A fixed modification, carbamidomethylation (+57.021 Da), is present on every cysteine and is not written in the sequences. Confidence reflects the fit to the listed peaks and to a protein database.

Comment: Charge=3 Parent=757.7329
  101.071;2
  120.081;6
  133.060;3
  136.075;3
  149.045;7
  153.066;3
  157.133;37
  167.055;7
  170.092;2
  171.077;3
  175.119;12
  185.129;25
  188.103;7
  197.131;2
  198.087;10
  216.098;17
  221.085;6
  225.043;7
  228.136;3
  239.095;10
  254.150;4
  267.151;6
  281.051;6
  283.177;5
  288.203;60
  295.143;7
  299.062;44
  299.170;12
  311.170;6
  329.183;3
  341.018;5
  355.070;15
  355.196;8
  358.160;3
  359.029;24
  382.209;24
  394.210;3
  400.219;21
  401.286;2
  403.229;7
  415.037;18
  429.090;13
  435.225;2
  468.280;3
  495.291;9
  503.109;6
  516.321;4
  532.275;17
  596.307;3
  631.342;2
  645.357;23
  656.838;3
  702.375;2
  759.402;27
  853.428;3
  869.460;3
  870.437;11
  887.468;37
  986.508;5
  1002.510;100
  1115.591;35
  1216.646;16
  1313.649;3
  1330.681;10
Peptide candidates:
1. LSALQDVGSATELVQGADDILR	0.85
2. LSAQLDVGSATELVQGADDILR	0.05
Molecular formula: C96H163N27O36; Calculated monoisotopic mass: 2270.1754 Da; Precursor mass error: +0.6 ppm; Intensity explained: 30%; Cleavages seen: 9 of 21; Measured neutral mass: 2270.177 Da
Annotation (first sequence):
  101.071;2 "imm. Q"
  120.081;6 "none"
  133.060;3 "none"
  136.075;3 "none"
  149.045;7 "none"
  153.066;3 "none"
  157.133;37 "none"
  167.055;7 "none"
  170.092;2 "none"
  171.077;3 "none"
  175.119;12 "y1"
  185.129;25 "none"
  188.103;7 "none"
  197.131;2 "none"
  198.087;10 "GSA-18 internal"
  216.098;17 "GSA internal"
  221.085;6 "none"
  225.043;7 "none"
  228.136;3 "none"
  239.095;10 "none"
  254.150;4 "b3-18"
  267.151;6 "none"
  281.051;6 "none"
  283.177;5 "none"
  288.203;60 "y2"
  295.143;7 "none"
  299.062;44 "none"
  299.170;12 "none"
  311.170;6 "none"
  329.183;3 "none"
  341.018;5 "none"
  355.070;15 "none"
  355.196;8 "none"
  358.160;3 "none"
  359.029;24 "none"
  382.209;24 "none"
  394.210;3 "none"
  400.219;21 "SALQ internal"
  401.286;2 "y3"
  403.229;7 "none"
  415.037;18 "none"
  429.090;13 "none"
  435.225;2 "y8-18^2+"
  468.280;3 "none"
  495.291;9 "b5-18"
  503.109;6 "none"
  516.321;4 "y4"
  532.275;17 "none"
  596.307;3 "none"
  631.342;2 "y5"
  645.357;23 "none"
  656.838;3 "y12-17^2+"
  702.375;2 "y6"
  759.402;27 "y7"
  853.428;3 "b9-18"
  869.460;3 "y8-18"
  870.437;11 "y8-17"
  887.468;37 "y8"
  986.508;5 "y9"
  1002.510;100 "none"
  1115.591;35 "none"
  1216.646;16 "none"
  1313.649;3 "none"
  1330.681;10 "none"

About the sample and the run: For digestion, trypsin was used. Instrument | Orbitrap Fusion. Fragment m/z values are singly charged equivalents where a charge could be assigned, and as recorded otherwise.